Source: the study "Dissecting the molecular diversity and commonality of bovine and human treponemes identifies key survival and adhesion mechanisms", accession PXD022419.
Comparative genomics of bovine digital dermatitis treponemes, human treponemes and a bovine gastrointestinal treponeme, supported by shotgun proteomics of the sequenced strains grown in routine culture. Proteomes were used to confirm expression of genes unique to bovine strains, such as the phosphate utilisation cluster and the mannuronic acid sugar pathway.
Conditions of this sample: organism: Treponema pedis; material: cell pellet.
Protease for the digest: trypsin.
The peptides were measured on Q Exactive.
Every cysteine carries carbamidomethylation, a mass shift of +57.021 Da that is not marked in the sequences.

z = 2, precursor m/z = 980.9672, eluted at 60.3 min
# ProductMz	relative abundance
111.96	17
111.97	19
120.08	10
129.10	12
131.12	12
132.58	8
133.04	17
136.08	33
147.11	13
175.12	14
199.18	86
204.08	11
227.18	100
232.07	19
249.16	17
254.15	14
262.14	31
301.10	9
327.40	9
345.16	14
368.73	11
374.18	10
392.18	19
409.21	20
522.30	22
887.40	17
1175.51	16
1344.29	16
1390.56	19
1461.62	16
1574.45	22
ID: LLLCASEGTEYSDLFDK (90%)
Modifications: only the fixed ones | Calculated mass: 1959.9136 Da | Precursor error: +3.2 ppm | Explained intensity: 67% | Backbone bonds with an ion: 7 of 16 | Source protein: TetR family transcriptional regulator (TPE_0472, S5ZY74) | Order not shown by the fragments: L3-C4, A5-E10, Y11-D13
Matched peaks: y1 at 147.11 | y2 at 262.14 | y3 at 409.21 | y4 at 522.30 | y7 at 887.40 | y13 at 1461.62 | b2 at 227.18 | y1-H2O at 129.10 | y3-NH3 at 392.18 | a2 at 199.18 | int CA-CO at 204.08 | int CA at 232.07 | int LCA at 345.16 | immonium F at 120.08 | immonium C(cam) at 133.04 | immonium Y at 136.08